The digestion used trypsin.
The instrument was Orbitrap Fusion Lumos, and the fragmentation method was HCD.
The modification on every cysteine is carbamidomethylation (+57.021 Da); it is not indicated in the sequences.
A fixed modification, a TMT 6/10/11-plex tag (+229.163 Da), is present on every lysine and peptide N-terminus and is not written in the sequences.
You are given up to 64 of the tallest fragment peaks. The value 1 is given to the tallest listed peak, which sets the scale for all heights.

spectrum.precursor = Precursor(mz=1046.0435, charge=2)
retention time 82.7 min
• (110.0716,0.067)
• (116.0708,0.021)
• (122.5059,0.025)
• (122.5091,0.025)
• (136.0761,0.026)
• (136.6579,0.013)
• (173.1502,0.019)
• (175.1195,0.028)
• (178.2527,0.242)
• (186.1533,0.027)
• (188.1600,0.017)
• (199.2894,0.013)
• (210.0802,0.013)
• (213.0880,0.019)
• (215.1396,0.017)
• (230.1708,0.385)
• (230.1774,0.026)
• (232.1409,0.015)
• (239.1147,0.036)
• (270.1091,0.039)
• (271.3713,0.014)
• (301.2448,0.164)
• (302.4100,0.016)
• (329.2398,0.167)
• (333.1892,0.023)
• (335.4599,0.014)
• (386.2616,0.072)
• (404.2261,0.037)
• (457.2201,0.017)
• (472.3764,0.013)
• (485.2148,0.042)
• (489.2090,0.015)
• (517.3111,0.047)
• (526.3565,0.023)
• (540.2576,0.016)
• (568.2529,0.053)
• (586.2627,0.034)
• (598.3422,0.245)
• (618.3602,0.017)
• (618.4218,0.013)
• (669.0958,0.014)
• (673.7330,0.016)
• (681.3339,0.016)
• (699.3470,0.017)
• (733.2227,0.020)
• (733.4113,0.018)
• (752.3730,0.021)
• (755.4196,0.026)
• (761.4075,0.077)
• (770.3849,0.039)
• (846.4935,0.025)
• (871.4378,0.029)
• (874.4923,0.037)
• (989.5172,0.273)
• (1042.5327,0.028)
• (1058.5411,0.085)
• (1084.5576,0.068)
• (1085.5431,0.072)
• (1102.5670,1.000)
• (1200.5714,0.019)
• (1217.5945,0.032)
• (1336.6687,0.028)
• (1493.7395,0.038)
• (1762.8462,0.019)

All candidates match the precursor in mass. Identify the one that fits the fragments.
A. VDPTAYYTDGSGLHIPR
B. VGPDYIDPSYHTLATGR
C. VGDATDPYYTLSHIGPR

Answer: B, VGPDYIDPSYHTLATGR. The counts of b and y ions that match are 3 for A, 18 for B and 4 for C.

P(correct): 99%
What each peak is: 110.0716 -> immonium H, 136.0761 -> immonium Y, 175.1195 -> y1, 213.0880 -> internal-PD, 215.1396 -> internal-TL, 230.1708 -> cleaved tag, 232.1409 -> y2, 239.1147 -> internal-HT, 270.1091 -> internal-GPD, 301.2448 -> a1, 329.2398 -> b1, 333.1892 -> y3, 386.2616 -> b2, 404.2261 -> y4, 485.2148 -> internal-PSYH, 489.2090 -> internal-SYHT, 517.3111 -> y5, 586.2627 -> internal-PSYHT, 598.3422 -> b4, 618.3602 -> y6, 699.3470 -> internal-PSYHTL, 733.4113 -> a5, 755.4196 -> y7, 761.4075 -> b5, 846.4935 -> a6, 874.4923 -> b6, 989.5172 -> b7, 1084.5576 -> y10-H2O, 1085.5431 -> y10-NH3, 1102.5670 -> y10, 1200.5714 -> y11-NH3, 1217.5945 -> y11, 1336.6687 -> b10, 1493.7395 -> y13, 1762.8462 -> y16